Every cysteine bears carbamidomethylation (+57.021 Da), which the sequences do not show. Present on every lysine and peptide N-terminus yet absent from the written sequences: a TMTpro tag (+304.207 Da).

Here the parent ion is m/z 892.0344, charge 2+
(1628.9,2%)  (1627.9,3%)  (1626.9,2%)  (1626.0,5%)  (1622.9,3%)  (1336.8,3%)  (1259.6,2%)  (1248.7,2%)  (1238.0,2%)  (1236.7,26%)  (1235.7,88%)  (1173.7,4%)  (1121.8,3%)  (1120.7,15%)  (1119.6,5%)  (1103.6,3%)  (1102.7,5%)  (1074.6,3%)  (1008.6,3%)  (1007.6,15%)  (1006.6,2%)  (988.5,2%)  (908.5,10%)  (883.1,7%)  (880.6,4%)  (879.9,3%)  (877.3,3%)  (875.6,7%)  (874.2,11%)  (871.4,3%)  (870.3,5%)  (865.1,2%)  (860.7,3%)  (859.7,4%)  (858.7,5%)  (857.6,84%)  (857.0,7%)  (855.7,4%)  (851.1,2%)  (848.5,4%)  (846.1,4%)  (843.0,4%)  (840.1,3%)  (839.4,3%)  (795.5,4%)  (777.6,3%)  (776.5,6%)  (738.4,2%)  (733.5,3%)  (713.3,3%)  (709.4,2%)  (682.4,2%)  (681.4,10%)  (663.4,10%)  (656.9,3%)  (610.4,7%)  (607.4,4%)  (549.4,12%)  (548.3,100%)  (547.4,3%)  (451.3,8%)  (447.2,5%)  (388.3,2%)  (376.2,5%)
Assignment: AAYAGGLVLDPK 0.99
Mods: only the fixed ones; Molecular formula: C70[13C]14H137N15[15N]4O22; Monoisotopic mass: 1782.0537 Da; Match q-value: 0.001; Source protein: DNA polymerase alpha catalytic subunit (POLA1, P09884); Location: 837-848; Protein's organism: Homo sapiens; Precursor neutral mass: 1782.054 Da; Residues the ladder does not order: none
Peak annotations:
* 548.3 = y2
* 1235.7 = b10
* 857.6 = y5-H2O
* 1236.7 = b10 M+1
* 1007.6 = b8
* 1120.7 = b9
* 549.4 = y2 M+1
* 908.5 = b7
* 681.4 = b4
* 663.4 = y3
* 451.3 = y1
* 883.1 = precursor-H2O(2+)
* 610.4 = b3
* 875.6 = y5
* 776.5 = y4
* 858.7 = y5-H2O M+1
* 447.2 = b2
* 376.2 = b1
* 1173.7 = y9
* 880.6 = a7
* 795.5 = b6
* 777.6 = y4 M+1
* 1121.8 = b9 M+1
* 1336.8 = y10
* 1008.6 = b8 M+1
* 738.4 = b5
* 682.4 = b4 M+1

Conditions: The sample under study is from Homo sapiens. Conditions of this sample: strain: HEK293; material: streptavidin pulldown of cell lysate; extract: biotinylated proteins (BASU proximity labelling, streptavidin enrichment); mixed conditions: ZIKV sfRNA-BoxB or control RNA motif, Zika virus or mock infection. Digestion of the proteins employed trypsin. These are CID spectra acquired on Q Exactive HF. Expect fragment mass errors of up to 0.5 m/z.